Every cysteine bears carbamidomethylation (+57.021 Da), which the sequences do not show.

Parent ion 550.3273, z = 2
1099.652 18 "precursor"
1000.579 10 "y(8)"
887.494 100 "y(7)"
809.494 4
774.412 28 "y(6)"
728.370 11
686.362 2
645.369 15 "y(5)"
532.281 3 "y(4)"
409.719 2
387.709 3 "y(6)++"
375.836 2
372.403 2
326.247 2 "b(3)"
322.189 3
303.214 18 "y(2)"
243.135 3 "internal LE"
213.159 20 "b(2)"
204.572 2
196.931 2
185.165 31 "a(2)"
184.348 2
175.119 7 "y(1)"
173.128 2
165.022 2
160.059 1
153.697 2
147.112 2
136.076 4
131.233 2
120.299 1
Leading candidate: VILEINDKR 99%
Precursor error: +0.3 ppm
Intensity explained: 85%
Bond coverage: 7 of 8
Measured neutral mass: 1098.640 Da
Order not shown by the fragments: N6-D7

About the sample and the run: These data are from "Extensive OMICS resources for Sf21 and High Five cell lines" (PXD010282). The study's record names Spodoptera frugiperda and Trichoplusia ni. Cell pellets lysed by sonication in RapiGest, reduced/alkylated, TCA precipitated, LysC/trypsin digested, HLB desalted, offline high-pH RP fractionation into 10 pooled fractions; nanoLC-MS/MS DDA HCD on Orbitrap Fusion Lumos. Sample details: strain: High Five; material: cells; extract: tryptic peptides, high pH reversed-phase prefractionated; method: MaxQuant Andromeda peak list, HCD FTMS. Digest: trypsin. Note that fragments of known charge are reported as if singly charged.